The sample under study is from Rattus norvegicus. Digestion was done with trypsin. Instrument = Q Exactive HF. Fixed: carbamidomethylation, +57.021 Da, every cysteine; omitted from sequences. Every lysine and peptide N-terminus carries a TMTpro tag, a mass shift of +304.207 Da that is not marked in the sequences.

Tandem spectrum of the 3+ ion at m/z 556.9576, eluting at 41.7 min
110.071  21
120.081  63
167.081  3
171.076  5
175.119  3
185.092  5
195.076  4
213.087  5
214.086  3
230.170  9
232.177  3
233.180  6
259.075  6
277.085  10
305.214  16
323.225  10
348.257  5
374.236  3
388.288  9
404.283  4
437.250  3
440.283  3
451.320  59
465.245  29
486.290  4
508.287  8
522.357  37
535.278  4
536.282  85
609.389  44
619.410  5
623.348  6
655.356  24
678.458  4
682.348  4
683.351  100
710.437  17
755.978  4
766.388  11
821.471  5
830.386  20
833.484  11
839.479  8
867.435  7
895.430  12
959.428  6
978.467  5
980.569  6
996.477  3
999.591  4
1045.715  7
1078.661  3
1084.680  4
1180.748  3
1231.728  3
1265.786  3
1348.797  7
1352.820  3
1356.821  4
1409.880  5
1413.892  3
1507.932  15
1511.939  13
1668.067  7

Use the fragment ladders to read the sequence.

The uncharged mass of the precursor at m/z 556.9576 (3+) is 1667.851 Da.

In the y series, reading runs from the C-terminus and begins at water plus a proton (19.018):
y1 451.320: +432.302 = K(+304.21)
y2 522.357: +71.037 = A
y3 609.389: +87.032 = S
y4 710.437: +101.048 = T
y5 839.479: +129.042 = E
Spacing between the final y ion and MH+: 829.38 = unidentified residues

With a proton (1.007) as the starting point, the b ladder from the N-terminus reads:
b1 465.245: +464.238 = C(+57.02) with the terminal +304.21
b2 536.282: +71.037 = A
b3 683.351: +147.069 = F
b4 830.386: +147.035 = M(+15.99)
b5 959.428: +129.042 = E

Match = CAFM(+15.99)ETSAK, mass (calc.) = 1667.851 Da.

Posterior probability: 99%
Peak assignments:
- 120.081: immonium F
- 259.075: internal M(+15.99)E-H2O
- 277.085: internal M(+15.99)E
- 305.214: cleaved tag
- 437.250: a1
- 451.320: y1
- 465.245: b1
- 508.287: a2
- 522.357: y2
- 536.282: b2
- 609.389: y3
- 655.356: a3
- 683.351: b3
- 710.437: y4
- 766.388: b4-CH4SO
- 821.471: y5-H2O
- 830.386: b4
- 839.479: y5
- 895.430: b5-CH4SO
- 959.428: b5
- 996.477: b6-CH4SO